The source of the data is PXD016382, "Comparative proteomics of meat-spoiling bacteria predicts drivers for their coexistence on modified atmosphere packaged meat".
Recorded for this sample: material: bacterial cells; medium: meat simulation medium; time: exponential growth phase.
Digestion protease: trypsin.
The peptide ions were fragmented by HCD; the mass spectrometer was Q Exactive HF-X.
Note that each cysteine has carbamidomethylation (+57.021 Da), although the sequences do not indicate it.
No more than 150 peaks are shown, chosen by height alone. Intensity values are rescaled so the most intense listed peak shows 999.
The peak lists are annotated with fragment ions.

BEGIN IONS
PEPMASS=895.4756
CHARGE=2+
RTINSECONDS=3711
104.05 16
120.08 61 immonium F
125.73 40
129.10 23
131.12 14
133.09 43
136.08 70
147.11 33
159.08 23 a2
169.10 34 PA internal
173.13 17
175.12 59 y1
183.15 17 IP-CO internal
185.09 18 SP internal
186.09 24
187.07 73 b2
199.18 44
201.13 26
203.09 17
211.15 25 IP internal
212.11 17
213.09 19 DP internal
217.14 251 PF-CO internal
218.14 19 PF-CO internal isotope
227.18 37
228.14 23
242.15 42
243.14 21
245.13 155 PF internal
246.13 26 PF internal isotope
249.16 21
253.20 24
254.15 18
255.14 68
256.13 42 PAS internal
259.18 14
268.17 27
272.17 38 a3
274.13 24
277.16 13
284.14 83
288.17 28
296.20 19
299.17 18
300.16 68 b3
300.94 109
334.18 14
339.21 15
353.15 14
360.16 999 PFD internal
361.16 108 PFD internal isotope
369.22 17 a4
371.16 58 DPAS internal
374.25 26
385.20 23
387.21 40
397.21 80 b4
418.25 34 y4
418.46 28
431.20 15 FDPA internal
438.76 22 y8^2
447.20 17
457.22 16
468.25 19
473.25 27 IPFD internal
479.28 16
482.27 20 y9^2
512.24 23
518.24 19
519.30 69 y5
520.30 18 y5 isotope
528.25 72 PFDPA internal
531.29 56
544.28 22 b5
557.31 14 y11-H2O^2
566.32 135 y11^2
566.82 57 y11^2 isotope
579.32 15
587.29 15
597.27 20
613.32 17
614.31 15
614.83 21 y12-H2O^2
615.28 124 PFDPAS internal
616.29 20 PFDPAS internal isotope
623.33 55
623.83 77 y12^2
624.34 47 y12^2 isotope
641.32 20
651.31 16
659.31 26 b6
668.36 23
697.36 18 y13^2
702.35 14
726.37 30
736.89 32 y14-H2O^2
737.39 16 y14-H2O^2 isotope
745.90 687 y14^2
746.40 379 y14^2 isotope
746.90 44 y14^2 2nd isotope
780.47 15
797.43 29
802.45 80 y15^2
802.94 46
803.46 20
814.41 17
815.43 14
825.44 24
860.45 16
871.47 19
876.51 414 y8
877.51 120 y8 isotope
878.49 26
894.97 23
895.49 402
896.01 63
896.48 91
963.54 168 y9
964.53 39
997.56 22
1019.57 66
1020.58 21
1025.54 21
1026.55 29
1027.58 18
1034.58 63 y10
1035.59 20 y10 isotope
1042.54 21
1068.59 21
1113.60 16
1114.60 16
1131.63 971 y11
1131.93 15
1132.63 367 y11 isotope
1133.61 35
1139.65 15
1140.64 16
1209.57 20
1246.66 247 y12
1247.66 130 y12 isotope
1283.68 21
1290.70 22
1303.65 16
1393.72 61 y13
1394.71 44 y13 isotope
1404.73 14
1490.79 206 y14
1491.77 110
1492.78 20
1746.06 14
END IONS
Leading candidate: N[Deamidated]AIPFDPASPFITSGVR
Match confidence: confident
Elemental formula: C82H124N20O25
Calculated mass: 1788.9046 Da
Precursor error: +17.9 ppm
Intensity explained: 71%
Bond coverage: 11 of 16
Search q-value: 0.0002
Source protein: Serine hydroxymethyltransferase (glyA, A0A1D2KDI9)
Position in protein: 341-357
Protein's organism: Brochothrix thermosphacta
Order not shown by the fragments: N1-A2, P10-I12, S14-V16